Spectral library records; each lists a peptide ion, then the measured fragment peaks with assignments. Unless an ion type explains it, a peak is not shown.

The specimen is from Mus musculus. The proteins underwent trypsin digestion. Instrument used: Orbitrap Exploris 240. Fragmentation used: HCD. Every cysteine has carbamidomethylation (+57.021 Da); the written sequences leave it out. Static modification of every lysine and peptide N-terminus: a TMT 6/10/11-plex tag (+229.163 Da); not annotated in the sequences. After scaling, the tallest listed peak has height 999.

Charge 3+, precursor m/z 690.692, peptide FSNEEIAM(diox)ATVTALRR
112.085 90 immonium R-NH3
120.079 114 immonium F
175.116 445 y1
207.077 59 internal-AM(diox)-CO
230.166 357 whole tag
235.071 116 internal-AM(diox)
306.107 38 internal-AM(diox)A
349.238 41 a1
377.233 120 b1
464.263 68 b2
498.306 57 y4-NH3
515.333 52 y4
561.300 53 y10 2+
578.305 203 b3
599.352 168 y5-NH3
616.378 111 y5
617.840 57 y11 2+
679.349 127 a4
685.018 63 precursor-NH3 3+
698.419 109 y6-NH3
707.344 542 b4
715.445 63 y6
799.465 121 y7-NH3
808.389 186 a5
816.493 54 y7
819.359 44 b5-NH3
836.385 999 b5
847.418 57 y15 2+
870.502 99 y8-NH3
887.529 57 y8
948.471 77 b15 2+
949.467 263 b6
1020.502 146 b7
1033.527 127 y9-NH3
1050.552 51 y9
1104.564 224 y10-NH3
1121.588 74 y10
1183.533 79 b8
1217.644 53 y11-NH3
Match confidence: 0.90

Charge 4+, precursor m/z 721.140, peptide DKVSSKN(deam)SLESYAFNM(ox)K
120.079 558 immonium F
136.074 328 immonium Y
230.166 571 whole tag
376.270 815 y1
401.259 82 b3 2+
459.307 318 y2-CH4SO
483.288 999 b7 3+
523.302 92 y2
549.994 93 b9 3+
573.347 568 y3-CH4SO
593.006 358 b10 3+
622.017 499 b11 3+
637.343 218 y3
676.370 221 b12 3+
676.704 305 b12 3+ isotope
700.047 313 b13 3+
724.428 604 b7 2+
767.944 129 b8 2+
784.412 109 y4
791.449 177 y5-CH4SO
889.003 144 b10 2+
923.516 153 b11-H2O 2+
932.521 204 b11 2+
1005.044 93 b12-H2O 2+
1014.050 124 b12 2+
1049.570 115 b13 2+
1370.697 77 y10-CH4SO
1371.700 93 y10-CH4SO isotope
Match confidence: 0.95